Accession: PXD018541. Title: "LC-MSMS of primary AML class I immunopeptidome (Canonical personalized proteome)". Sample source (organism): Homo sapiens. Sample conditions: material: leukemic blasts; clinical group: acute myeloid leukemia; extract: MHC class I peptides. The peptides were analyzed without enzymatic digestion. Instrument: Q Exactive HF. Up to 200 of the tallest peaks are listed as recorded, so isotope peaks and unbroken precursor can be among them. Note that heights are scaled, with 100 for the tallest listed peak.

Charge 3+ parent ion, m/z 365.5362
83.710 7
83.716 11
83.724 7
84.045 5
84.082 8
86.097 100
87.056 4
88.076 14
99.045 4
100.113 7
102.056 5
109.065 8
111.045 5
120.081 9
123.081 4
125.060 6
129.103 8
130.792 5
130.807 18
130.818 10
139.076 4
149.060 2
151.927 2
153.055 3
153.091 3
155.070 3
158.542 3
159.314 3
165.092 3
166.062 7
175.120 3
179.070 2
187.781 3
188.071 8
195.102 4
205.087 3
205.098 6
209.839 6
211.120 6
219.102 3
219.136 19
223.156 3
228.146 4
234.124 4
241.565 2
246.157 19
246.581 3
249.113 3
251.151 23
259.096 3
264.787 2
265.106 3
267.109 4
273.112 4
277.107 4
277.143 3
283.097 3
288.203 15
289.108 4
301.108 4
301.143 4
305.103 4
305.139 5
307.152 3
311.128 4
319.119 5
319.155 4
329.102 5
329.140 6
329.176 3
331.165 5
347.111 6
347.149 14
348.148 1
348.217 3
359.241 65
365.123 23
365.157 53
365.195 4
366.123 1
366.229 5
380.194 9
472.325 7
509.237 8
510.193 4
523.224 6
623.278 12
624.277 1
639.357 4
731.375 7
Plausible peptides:
1) IHEENIARL (firm, 99%)
Precursor mass error: -1.1 ppm; Share of listed intensity explained: 36%; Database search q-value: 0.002; Protein's organism: Homo sapiens; Order taken from the database: I1-H2, R8-L9
Peak labels:
86.097: L/I immonium
359.241: y(3)
251.151: b(2)
288.203: y(2)
623.278: b(5)
380.194: b(3)
509.237: b(4)
472.325: y(4)
84.045: E-H2O immonium
102.056: E immonium
87.056: N immonium
510.193: internal HEEN
223.156: a(2)
624.277: b(5) iso1